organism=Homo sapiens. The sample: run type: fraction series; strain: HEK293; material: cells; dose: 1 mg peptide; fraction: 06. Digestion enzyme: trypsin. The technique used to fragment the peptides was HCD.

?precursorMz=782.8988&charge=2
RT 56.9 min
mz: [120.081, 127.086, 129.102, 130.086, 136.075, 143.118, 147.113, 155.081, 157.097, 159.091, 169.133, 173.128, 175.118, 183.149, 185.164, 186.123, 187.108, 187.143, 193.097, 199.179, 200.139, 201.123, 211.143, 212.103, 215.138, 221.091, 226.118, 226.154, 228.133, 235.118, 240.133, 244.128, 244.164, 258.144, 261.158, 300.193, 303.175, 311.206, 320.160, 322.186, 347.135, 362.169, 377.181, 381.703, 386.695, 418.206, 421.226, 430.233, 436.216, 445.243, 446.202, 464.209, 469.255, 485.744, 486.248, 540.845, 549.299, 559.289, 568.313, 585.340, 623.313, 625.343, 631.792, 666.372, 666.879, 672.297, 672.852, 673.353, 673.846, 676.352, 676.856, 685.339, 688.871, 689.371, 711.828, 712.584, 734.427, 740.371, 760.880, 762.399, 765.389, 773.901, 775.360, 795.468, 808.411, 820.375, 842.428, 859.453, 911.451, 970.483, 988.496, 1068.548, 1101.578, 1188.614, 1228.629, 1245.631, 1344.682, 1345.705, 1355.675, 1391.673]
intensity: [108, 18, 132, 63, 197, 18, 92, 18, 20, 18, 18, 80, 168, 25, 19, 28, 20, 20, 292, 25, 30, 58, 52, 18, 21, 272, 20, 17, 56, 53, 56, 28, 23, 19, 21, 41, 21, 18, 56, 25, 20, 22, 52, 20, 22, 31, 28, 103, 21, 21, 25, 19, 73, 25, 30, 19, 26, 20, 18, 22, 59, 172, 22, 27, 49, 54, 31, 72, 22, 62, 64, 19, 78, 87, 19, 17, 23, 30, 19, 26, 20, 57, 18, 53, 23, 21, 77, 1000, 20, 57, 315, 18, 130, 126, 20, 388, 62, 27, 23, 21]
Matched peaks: [(120.081, "imm(F)"), (129.102, "int VG-CO"), (136.075, "imm(Y)"), (157.097, "int VG"), (173.128, "int SI-CO"), (175.118, "y1"), (193.097, "a2"), (201.123, "int SI"), (221.091, "b2"), (226.118, "int VGS-H2O"), (235.118, "int PH"), (240.133, "int GSI-H2O"), (244.128, "int VGS"), (258.144, "int GSI"), (320.160, "b3"), (322.186, "y2"), (377.181, "b4"), (430.233, "y7++"), (436.216, "a5"), (446.202, "b5-H2O"), (464.209, "b5"), (469.255, "y3"), (559.289, "b6-H2O"), (623.313, "y11++"), (625.343, "y5"), (672.852, "y12++"), (685.339, "int PHGVFF"), (762.399, "y6"), (842.428, "y7-NH3"), (859.453, "y7"), (988.496, "y8"), (1101.578, "y9"), (1188.614, "y10"), (1245.631, "y11")]
What it could be:
- GYVGSIQ(+0.98)PHGVFFR (0.99)
Modifications: deamidation on Q7; Formula: C74H105N19O19; Calculated monoisotopic mass: 1563.7834 Da; Precursor error: -0.2 ppm; Organism: Homo sapiens; Observed mass: 1563.783 Da; Residues whose order the peaks leave open: G1-Y2, G10-V11